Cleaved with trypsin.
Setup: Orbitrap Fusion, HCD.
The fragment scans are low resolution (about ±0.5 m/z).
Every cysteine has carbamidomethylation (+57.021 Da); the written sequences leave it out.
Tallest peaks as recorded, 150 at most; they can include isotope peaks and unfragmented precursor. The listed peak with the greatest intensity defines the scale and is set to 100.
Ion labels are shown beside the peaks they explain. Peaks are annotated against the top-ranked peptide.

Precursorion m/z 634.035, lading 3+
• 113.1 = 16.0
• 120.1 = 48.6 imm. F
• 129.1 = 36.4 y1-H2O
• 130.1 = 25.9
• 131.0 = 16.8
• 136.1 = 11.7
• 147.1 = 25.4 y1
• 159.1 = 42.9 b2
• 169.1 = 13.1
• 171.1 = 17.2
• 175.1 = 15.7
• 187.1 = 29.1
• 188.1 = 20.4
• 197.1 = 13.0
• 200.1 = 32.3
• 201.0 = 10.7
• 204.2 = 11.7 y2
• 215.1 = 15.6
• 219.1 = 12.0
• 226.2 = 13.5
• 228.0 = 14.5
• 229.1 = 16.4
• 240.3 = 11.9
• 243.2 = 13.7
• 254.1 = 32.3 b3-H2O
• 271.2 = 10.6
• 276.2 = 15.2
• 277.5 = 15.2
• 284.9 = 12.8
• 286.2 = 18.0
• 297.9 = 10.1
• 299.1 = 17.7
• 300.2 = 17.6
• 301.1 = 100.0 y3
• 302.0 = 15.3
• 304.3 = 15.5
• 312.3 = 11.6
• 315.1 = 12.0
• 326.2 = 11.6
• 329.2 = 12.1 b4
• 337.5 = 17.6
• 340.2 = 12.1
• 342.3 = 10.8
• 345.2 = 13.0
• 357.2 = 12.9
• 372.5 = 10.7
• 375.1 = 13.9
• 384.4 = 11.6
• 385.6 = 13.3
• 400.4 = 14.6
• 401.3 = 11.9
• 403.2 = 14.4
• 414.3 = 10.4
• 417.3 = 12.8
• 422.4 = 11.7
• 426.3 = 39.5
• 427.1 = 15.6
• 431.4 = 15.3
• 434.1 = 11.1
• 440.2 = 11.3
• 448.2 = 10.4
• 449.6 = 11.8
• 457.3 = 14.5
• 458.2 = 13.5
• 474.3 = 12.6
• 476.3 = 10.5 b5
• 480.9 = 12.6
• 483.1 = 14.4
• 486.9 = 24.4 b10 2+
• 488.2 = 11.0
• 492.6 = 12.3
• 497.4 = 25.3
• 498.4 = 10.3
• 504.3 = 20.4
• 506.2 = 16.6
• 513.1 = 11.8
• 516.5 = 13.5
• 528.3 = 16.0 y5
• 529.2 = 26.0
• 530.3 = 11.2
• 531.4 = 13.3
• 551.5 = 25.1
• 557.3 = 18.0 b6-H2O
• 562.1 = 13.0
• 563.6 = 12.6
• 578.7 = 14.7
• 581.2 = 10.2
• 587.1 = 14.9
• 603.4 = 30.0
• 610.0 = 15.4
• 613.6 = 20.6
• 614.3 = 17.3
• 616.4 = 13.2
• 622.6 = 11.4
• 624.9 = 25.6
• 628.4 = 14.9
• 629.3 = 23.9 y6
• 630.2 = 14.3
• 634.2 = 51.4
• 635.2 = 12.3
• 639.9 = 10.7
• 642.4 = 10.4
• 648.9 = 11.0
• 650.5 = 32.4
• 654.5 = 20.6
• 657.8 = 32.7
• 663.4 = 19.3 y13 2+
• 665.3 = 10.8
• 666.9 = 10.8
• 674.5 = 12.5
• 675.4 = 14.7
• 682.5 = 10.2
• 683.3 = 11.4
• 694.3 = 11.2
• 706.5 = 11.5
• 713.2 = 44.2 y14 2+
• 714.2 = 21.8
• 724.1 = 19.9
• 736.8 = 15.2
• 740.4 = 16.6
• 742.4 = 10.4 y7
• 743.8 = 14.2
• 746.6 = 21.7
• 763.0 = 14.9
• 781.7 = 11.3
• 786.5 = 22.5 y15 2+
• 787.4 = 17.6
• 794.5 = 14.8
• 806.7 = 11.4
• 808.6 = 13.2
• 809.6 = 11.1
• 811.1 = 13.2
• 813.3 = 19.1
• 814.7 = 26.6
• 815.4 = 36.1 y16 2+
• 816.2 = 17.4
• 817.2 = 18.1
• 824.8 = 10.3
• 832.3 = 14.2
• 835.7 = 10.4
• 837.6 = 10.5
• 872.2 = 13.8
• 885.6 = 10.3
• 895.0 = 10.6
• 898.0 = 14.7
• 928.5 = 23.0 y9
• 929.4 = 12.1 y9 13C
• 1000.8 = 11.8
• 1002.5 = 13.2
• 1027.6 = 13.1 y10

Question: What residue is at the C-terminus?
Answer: Lysine (K)

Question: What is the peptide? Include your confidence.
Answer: {"GTLGFVVAKVDAITQVPGK": "very high, 99%"}

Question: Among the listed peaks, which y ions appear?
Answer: y1, y2, y3, y5, y6, y7, y9, y10, y13, y14, y15 and y16.